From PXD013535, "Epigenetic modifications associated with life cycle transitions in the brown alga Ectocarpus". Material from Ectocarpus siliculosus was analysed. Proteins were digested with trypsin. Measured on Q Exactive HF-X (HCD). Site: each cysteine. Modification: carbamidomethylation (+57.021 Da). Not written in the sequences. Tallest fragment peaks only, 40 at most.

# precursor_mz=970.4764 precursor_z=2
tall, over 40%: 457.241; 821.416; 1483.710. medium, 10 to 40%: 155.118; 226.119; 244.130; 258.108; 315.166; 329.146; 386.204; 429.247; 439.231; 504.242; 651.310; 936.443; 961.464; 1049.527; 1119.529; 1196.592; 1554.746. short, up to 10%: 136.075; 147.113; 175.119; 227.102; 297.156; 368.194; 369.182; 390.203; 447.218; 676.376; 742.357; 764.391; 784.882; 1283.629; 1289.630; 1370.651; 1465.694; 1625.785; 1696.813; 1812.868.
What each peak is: [(147.113, "y1 +K"), (390.203, "y4 +GGE"), (447.218, "y5 +G"), (504.242, "y6 +G"), (651.310, "y7 +F"), (764.391, "y8 +L"), (821.416, "y9 +G"), (936.443, "y10 +D"), (1049.527, "y11 +L"), (1196.592, "y12 +F"), (1283.629, "y13 +S"), (1370.651, "y14 +S"), (1483.710, "y15 +P[+15.9949]"), (742.357, "y15²⁺"), (1554.746, "y16 +A"), (1625.785, "y17 +A"), (1696.813, "y18 +A"), (244.130, "b2 +KD"), (315.166, "b3 +A"), (386.204, "b4 +A"), (457.241, "b5 +A"), (1119.529, "b11"), (1289.630, "b13 +GL"), (1465.694, "y15-H2O"), (226.119, "b2-H2O"), (227.102, "b2-NH3"), (297.156, "b3-H2O"), (368.194, "b4-H2O"), (369.182, "b4-NH3"), (439.231, "b5-H2O"), (429.247, "a5"), (961.464, "p-H2O²⁺"), (258.108, "int DAA"), (329.146, "int DAAA")]
Peptide: KDAAAP[+15.9949]SSFLDGLFGGGGEK (good)
Modified residues: oxidation on P6 | Mass error: +3.1 ppm | Bond coverage: 16 of 19 | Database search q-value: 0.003 | Protein match: ZNF598/HEL2 PAH domain-containing protein (Esi_0638_0005, D7G5E7) | Position in protein: 529-548 | Protein's organism: Ectocarpus siliculosus | Measured neutral mass: 1938.938 Da | Order not shown by the fragments: K1-D2, G17-E19